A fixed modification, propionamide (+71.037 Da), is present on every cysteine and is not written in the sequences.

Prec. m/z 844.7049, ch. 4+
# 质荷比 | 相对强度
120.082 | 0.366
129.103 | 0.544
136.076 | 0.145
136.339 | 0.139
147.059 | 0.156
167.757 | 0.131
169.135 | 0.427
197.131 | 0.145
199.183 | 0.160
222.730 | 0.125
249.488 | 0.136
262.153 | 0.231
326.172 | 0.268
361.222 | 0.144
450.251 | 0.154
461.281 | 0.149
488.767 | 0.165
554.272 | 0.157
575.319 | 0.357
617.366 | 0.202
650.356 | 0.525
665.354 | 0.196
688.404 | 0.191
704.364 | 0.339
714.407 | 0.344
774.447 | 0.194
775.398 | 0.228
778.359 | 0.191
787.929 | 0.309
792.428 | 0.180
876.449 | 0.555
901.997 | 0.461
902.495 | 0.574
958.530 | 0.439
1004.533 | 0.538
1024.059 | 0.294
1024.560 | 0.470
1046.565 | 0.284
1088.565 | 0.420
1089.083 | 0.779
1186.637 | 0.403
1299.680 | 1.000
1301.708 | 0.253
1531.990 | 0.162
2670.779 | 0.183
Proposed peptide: LLKEAAFGCPVEMLDLFKPGVGITAEDVVSR
ID confidence: 99%
Mods: only the fixed ones
Share of listed intensity explained: 61%
Bonds covered: 15 of 30
Fragment assignments: 120.08 (immonium F); 169.14 (b3-H2O^2+); 197.13 (PV internal); 199.18 (a2); 262.15 (y2); 326.17 (PVE internal); 361.22 (y3); 575.32 (y5); 650.36 (y13^2+); 665.35 (b12^2+); 704.36 (y6); 714.41 (y14^2+); 775.40 (y7); 787.93 (y15^2+); 876.45 (y8); 902.00 (y17^2+); 902.50 (y17^2+ isotope); 958.53 (y18^2+); 1004.53 (b9); 1024.06 (y19^2+); 1024.56 (y19^2+ isotope); 1046.57 (y10); 1088.57 (y20^2+); 1186.64 (y22^2+)

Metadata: The sample derives from Desulfofundulus sp. TPOSR. Digestion of the proteins employed trypsin. Run on Orbitrap Exploris 480, fragmented with HCD.